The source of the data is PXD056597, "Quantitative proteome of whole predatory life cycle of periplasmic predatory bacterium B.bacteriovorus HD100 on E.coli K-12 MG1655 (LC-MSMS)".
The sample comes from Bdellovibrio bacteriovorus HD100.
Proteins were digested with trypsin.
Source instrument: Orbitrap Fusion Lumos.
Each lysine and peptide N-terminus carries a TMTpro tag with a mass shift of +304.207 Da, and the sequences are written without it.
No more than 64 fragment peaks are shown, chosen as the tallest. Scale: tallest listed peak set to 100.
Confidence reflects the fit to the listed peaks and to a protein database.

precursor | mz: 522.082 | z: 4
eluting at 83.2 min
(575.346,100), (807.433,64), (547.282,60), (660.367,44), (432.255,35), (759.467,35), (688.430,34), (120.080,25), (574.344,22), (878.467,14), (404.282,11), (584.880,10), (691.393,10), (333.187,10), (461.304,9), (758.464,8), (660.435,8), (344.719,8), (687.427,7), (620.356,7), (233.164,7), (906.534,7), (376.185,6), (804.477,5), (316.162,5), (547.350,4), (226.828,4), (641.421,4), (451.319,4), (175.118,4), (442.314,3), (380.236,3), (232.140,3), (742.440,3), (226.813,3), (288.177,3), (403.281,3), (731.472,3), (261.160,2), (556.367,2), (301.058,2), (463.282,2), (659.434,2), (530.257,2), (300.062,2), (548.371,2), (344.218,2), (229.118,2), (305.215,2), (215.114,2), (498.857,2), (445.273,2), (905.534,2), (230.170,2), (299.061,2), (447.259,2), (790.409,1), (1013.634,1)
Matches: {"SLDAIIGDIKK": "90%"}
Modified residues: only the fixed ones; Bond coverage: 8 of 10; Protein match: Cation efflux system protein, AcrB/AcrD/AcrF family protein (Bd2226, Q6ML00); Position in protein: 793-803; Precursor neutral mass: 2084.299 Da
Labelled peaks: y1 451.319 | y2^2 442.314 | y3^2 498.857 | y4^2 556.367 | y5^2 584.880 | y6^2 641.421 | b3 620.356 | b4 691.393 | b5 804.477 | whole tag 305.215